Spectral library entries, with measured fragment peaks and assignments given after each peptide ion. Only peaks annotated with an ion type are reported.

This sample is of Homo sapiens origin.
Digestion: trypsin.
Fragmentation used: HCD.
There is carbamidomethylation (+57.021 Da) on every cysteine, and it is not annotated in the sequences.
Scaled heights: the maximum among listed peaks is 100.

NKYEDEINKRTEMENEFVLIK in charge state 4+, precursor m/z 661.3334
226.1187 76.1 <b2-NH3>
243.1462 48.5 <b2>
260.1968 100.0 <y2>
373.2809 79.4 <y3>
472.3488 64.6 <y4>
619.4174 97.6 <y5>
650.2760 44.0 <b5>
748.4669 38.9 <y6>
779.3215 50.2 <b6>
800.7278 67.5 <y19(3+)>
862.5041 64.6 <y7>
875.9594 45.2 <y14(2+)>
1012.4556 50.6 <b16(2+)>
1085.9869 42.0 <b17(2+)>
1135.5251 34.1 <b18(2+)>
Confidence: 99%